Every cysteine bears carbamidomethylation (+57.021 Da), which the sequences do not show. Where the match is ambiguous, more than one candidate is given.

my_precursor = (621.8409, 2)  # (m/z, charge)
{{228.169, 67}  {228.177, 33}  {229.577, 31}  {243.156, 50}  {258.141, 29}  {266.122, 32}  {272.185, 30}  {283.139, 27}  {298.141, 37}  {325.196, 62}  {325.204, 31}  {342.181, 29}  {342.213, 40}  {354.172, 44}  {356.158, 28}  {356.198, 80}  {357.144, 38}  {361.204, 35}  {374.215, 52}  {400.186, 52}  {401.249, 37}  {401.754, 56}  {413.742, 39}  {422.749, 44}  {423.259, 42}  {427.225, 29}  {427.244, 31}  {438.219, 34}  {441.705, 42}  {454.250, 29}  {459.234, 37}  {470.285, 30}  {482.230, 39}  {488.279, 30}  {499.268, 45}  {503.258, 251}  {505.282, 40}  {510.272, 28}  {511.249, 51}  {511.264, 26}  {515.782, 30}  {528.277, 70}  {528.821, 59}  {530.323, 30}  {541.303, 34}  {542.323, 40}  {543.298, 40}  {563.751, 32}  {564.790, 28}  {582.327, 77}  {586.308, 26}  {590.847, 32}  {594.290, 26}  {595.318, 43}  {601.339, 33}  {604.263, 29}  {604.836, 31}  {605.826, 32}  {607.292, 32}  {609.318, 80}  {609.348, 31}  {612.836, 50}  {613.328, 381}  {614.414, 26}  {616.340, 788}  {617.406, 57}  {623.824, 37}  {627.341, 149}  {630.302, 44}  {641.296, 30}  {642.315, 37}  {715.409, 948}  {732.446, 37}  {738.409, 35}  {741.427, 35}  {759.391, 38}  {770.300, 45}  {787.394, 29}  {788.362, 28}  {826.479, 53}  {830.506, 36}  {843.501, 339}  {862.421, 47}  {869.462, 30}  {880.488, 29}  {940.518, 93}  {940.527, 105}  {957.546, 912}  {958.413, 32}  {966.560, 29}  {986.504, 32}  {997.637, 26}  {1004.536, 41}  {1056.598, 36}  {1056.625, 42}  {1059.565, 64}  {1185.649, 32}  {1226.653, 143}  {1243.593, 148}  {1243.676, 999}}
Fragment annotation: {"y3 +QAR": 374.215, "y4 +E": 503.258, "y5 +I": 616.340, "y6 +V": 715.409, "y7 +K": 843.501, "y8 +N": 957.546, "y9 +V": 1056.625, "y9 2+": 528.821, "y10 +E": 1185.649, "b4": 400.186, "b5 +K": 528.277, "b6 +V": 627.341, "b8 +IE": 869.462, "b9 2+ +Q": 499.268, "y7-NH3": 826.479, "y7-NH3 2+": 413.742, "y8-NH3": 940.518, "b5-H2O": 510.272, "b5-NH3": 511.249, "b6-H2O": 609.348, "a3": 258.141, "precursor-H2O 2+": 612.836, "precursor-NH3 2+": 613.328, "KV internal": 228.169, "VNK internal": 342.213}
Candidate sequences:
  GEVNKVIEQAR (confident)
Formula: C52H91N17O18 | Error: -4.5 ppm | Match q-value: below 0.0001 | Taxon: Escherichia coli | Residues the ladder does not order: A10-R11

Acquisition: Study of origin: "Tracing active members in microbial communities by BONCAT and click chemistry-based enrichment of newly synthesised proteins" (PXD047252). The study covers Saccharomyces cerevisiae and Escherichia coli str. K-12 substr. W3110. For digestion, trypsin was used. Note that the instrument was Bruker Daltonics timsTOF series.